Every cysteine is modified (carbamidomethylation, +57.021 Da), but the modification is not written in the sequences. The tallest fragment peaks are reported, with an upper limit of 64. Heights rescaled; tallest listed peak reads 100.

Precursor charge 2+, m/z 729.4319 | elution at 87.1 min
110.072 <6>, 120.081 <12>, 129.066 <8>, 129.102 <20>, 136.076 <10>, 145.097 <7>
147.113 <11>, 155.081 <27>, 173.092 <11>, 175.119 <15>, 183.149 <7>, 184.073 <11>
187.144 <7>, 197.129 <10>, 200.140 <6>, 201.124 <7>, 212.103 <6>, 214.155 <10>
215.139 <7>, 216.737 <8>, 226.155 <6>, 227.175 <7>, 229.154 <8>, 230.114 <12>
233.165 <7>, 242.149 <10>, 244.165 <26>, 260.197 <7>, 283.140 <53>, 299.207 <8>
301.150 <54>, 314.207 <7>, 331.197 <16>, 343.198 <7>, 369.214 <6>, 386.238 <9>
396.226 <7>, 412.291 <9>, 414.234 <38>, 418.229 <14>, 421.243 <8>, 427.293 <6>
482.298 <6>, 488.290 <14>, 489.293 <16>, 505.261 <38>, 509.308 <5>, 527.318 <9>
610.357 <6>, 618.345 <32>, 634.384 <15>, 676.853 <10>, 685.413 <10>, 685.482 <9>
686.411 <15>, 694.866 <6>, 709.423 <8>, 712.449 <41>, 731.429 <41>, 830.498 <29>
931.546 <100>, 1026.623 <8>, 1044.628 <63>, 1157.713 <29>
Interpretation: ATQLLTVLISSSPK, probability 99%
Chemical formula: C65H116N16O21 | Calculated monoisotopic mass: 1456.8501 Da | Intensity explained: 75% | Protein match: V-type proton ATPase subunit H (A0A0F7SGI7) | Residues: 133-146 | Protein's organism: Phaffia rhodozyma | Observed mass: 1456.849 Da | Order not shown by the fragments: A1-T2
Identified fragments: y1-H2O+ (129.102), a2+ (145.097), y1+ (147.113), b2-H2O+ (155.081), b2+ (173.092), internal LT-CO (187.144), internal LT-H2O (197.129), internal TV (201.124), internal TQ-H2O (212.103), internal QL-CO (214.155), internal LT (215.139), y2-H2O+ (226.155), internal LL (227.175), internal TQ (230.114), internal QL (242.149), y2+ (244.165), b3-H2O+ (283.140), b3+ (301.150), internal LTV (314.207), y3+ (331.197), internal TQL (343.198), a4+ (386.238), b4-H2O+ (396.226), b4+ (414.234), y4+ (418.229), internal LLTV (427.293), y5+ (505.261), b5-H2O+ (509.308), b5+ (527.318), b6-H2O+ (610.357), y6+ (618.345), y12-H2O++ (634.384), b7-H2O+ (709.423), y7+ (731.429), y8+ (830.498), y9+ (931.546), y10-H2O+ (1026.623), y10+ (1044.628), y11+ (1157.713)

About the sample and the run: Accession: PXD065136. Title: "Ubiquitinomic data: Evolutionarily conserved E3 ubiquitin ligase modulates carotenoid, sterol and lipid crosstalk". The specimen is from Phaffia rhodozyma. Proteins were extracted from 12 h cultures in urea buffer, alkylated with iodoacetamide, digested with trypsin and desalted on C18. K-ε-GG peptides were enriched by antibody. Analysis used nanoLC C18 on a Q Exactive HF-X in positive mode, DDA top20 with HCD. Sample conditions: strain: CBS 6938; genotype: wild type; material: cells; time: 12 h culture; extract: K-ε-GG ubiquitin remnant peptide enrichment. Digestion of the proteins employed trypsin. Tandem mass spectra were obtained on Q Exactive HF-X by means of HCD fragmentation.